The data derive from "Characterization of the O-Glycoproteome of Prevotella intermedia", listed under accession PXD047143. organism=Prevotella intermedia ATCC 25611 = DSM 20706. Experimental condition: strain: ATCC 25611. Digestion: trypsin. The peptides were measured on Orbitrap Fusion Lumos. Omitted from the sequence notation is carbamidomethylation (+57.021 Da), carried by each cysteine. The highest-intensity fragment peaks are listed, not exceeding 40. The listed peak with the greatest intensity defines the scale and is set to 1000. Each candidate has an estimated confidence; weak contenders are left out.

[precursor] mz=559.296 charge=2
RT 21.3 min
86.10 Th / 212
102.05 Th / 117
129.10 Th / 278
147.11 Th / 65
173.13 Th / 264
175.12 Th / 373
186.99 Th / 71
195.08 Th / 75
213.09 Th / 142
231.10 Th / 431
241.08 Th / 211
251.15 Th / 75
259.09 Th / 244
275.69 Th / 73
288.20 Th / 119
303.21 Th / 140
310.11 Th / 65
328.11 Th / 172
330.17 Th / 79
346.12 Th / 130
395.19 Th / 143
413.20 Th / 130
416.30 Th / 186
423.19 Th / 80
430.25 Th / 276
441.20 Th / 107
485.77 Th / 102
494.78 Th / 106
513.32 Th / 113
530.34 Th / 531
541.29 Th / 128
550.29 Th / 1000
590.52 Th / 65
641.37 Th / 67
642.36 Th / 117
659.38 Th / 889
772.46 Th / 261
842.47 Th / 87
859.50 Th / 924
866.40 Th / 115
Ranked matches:
1. EESIENIKR	99%
Modified residues: none; Molecular formula: C46H80N14O18; Share of listed intensity explained: 78%; Bonds covered: 8 of 8; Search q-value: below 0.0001; Measured neutral mass: 1116.577 Da; Residues the ladder does not order: none
Fragment matches:
550.29,p-H2O^2+
859.50,y7
659.38,y5
530.34,y4
231.10,a2
175.12,y1
430.25,y7^2+
772.46,y6
259.09,b2
86.10,imm(L/I)
241.08,b2-H2O
416.30,y3
328.11,b3-H2O
303.21,y2
346.12,b3
102.05,a1
642.36,y5-NH3
513.32,y4-NH3
441.20,b4-H2O
494.78,y8^2+
485.77,y8-H2O^2+
842.47,y7-NH3
330.17,internal-ESI
641.37,y5-H2O